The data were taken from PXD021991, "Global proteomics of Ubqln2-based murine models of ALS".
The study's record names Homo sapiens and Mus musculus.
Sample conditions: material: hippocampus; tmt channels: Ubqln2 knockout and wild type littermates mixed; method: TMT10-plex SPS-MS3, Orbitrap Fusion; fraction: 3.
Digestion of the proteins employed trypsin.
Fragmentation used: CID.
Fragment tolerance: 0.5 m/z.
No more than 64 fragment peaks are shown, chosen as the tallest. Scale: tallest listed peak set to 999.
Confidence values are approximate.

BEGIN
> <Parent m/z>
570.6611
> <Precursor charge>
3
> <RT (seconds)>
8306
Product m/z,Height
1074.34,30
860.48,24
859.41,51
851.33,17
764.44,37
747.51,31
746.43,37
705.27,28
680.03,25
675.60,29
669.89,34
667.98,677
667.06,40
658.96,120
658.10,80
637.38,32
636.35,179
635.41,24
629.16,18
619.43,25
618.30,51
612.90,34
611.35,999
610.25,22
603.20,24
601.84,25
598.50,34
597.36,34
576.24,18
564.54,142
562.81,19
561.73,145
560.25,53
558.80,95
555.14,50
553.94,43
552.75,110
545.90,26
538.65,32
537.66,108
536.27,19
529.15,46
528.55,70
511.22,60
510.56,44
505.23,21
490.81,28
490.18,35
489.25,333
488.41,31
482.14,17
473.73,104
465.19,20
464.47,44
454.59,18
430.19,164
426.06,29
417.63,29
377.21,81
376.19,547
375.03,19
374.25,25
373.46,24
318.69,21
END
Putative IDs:
  (tmt)-QMEQISQFLK(tmt), 99%
Calculated monoisotopic mass: 1708.9588 Da; Precursor error: +1.6 ppm; Bonds covered: 5 of 9; Neutral mass: 1708.961 Da; Residues whose order the peaks leave open: Q1-E3, Q4-I5, F8-L9
Peaks accounted for:
318.69  y3++
376.19  y1+
377.21  y1+ isotope
430.19  b5++
473.73  b6++ or y6-H2O++
489.25  b2+ or y2+
537.66  b7++
564.54  prec-H2O+++
611.35  y8++ or b8++
618.30  b3+
636.35  y3+
637.38  y3+ isotope
658.96  b9-H2O++
667.98  b9++
764.44  y4+
859.41  b5+
860.48  b5+ isotope